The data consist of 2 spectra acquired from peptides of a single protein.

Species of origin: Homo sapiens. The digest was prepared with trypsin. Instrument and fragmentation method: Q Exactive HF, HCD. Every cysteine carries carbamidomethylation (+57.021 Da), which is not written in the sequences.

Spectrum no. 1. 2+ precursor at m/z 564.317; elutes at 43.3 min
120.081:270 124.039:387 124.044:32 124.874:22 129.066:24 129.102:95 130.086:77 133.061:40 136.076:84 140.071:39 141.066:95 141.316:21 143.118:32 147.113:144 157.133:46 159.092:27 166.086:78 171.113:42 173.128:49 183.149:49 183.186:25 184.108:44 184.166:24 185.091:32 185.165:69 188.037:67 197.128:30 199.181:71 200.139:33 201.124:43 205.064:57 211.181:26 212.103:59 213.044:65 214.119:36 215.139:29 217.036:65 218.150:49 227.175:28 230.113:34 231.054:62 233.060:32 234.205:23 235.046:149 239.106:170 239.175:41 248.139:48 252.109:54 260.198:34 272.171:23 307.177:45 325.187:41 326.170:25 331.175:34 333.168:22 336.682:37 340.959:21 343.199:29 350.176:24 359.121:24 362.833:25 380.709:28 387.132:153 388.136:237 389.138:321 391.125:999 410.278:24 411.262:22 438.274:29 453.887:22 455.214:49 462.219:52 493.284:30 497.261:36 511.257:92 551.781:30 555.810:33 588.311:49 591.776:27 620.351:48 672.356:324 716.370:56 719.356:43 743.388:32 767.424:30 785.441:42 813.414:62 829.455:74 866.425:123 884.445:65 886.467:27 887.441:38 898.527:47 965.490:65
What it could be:
* QTLIPIDEAK (99%)
Fragment ions:
| m/z | ion |
|---|---|
| 147.113 | y1 |
| 218.150 | y2 |
| 462.219 | y4 |
| 672.356 | y6 |
| 336.682 | y6 2+ |
| 785.441 | y7 |
| 898.527 | y8 |
| 230.113 | b2 |
| 343.199 | b3 |
| 129.102 | y1-H2O |
| 130.086 | y1-NH3 |
| 200.139 | y2-H2O |
| 201.124 | y2-NH3 |
| 767.424 | y7-H2O |
| 212.103 | b2-H2O |
| 325.187 | b3-H2O |
| 326.170 | b3-NH3 |
| 438.274 | b4-H2O |
| 555.810 | precursor-NH3 2+ |

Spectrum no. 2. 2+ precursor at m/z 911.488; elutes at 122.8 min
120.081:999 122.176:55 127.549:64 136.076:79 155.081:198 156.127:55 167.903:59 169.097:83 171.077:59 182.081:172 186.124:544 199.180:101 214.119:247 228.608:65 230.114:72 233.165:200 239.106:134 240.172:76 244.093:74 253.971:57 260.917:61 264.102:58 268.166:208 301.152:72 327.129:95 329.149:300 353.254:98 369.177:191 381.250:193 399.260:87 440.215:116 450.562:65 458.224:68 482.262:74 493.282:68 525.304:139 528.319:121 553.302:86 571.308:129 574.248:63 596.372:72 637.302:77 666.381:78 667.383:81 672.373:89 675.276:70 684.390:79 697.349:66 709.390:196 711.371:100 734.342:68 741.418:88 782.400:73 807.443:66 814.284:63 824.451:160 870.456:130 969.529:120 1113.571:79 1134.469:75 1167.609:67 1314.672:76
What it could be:
* LLNETLGEVGSPGLLFY (99%)
Fragment ions:
| m/z | ion |
|---|---|
| 182.081 | y1 |
| 329.149 | y2 |
| 709.390 | y6 |
| 571.308 | b5 |
| 684.390 | b6 |
| 741.418 | b7 |
| 870.456 | b8 |
| 969.529 | b9 |
| 1113.571 | b11 |
| 553.302 | b5-H2O |
| 666.381 | b6-H2O |
| 199.180 | a2 |
| 268.166 | internal PGL |
| 381.250 | internal PGLL |
| 458.224 | internal LNET |
| 528.319 | internal PGLLF |
| 120.081 | F immonium |
| 136.076 | Y immonium |

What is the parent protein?
Importin-4 (IPO4, Q8TEX9).

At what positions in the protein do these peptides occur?
LLNETLGEVGSPGLLFY (163-179), QTLIPIDEAK (211-220).

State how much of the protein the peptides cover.
The peptides include 27 of the 1081 residues of the protein (2%).